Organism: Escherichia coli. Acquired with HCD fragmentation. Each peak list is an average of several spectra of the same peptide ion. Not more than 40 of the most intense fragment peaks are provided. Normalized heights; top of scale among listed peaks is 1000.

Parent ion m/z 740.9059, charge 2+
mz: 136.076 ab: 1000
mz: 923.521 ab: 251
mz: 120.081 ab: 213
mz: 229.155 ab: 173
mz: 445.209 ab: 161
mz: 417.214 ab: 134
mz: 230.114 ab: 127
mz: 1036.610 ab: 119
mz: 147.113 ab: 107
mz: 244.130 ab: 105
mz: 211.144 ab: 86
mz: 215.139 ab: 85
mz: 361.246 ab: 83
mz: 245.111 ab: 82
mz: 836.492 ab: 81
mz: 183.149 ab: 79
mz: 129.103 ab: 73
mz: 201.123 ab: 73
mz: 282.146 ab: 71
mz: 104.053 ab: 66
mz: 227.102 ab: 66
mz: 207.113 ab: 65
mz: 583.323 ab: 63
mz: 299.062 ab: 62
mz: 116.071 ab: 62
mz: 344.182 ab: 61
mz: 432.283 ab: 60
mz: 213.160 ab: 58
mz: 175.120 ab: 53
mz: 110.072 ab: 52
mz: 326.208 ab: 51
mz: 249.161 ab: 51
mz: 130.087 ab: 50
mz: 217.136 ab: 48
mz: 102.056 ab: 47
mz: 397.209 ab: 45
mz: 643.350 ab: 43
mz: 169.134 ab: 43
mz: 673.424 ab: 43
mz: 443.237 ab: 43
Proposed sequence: E(-18.01)VAYLSYQLATIK
Match confidence: almost certain, 99%
Other possibilities: none close
Protein: DNA polymerase I (polA, P00582)
Location: 241-253
Fragment annotation:
y1-H2O+ 129.103
y1-NH3+ 130.087
Y immonium 136.076
y1+ 147.113
internal-LS 201.123
internal-TI 215.139
b3+ 282.146
y3+ 361.246
a4+ 417.214
y4+ 432.283
b4+ 445.209
y6+ 673.424
y7+ 836.492
y8+ 923.521
y9+ 1036.610